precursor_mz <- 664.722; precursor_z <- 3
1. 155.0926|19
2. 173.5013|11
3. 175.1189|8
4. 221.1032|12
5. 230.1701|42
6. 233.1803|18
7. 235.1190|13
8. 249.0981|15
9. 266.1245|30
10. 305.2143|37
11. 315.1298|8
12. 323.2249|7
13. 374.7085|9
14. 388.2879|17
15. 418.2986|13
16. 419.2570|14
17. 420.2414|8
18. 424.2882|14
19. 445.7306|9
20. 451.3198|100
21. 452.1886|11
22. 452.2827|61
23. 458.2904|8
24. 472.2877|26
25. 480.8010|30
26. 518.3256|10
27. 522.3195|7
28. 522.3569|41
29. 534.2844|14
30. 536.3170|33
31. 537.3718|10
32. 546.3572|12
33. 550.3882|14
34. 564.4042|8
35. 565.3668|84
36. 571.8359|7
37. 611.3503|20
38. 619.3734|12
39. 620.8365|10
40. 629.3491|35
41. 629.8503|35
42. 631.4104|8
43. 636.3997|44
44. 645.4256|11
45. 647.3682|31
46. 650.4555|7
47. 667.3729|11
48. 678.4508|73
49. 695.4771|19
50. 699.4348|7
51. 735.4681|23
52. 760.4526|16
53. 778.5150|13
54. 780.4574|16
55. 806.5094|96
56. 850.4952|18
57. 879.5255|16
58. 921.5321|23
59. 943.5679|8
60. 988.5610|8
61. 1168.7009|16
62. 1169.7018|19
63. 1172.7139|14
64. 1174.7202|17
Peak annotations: y1 at 451.32; y2 at 522.36; y3 at 636.40; y4 at 735.47; y5 at 850.50; y6 at 921.53; b1 at 452.28; b2 at 565.37; b3 at 678.45; b4 at 806.51; b5 at 943.57; b5²⁺ at 472.29; b6²⁺ at 536.32; b7²⁺ at 571.84; b8²⁺ at 629.35; y3-NH3 at 619.37; b8-NH3²⁺ at 620.84; a1 at 424.29; a2 at 537.37; a3 at 650.46; a4 at 778.52; internal QH at 266.12; internal QAD at 315.13; internal HQAD at 452.19; cleaved tag at 305.21; b8²⁺ 13C at 629.85
Hits:
  [TMTpro]-FLLQHQADVNAK[TMTpro] - 99%
Molecular formula: C78[13C]14H148N20[15N]4O24; Backbone bonds with an ion: 11 of 11; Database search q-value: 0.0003; Protein match: Ankyrin 1 (Ank1, A0A8I5ZJ94); Residues: 752-763; Species: Rattus norvegicus; Order taken from the database: none

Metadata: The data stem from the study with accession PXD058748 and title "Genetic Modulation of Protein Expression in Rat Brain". Taxonomy: Rattus norvegicus. Experimental condition: material: whole brain. Peptides were produced with trypsin as the protease. Tandem mass spectra were obtained on Orbitrap Fusion by means of HCD fragmentation.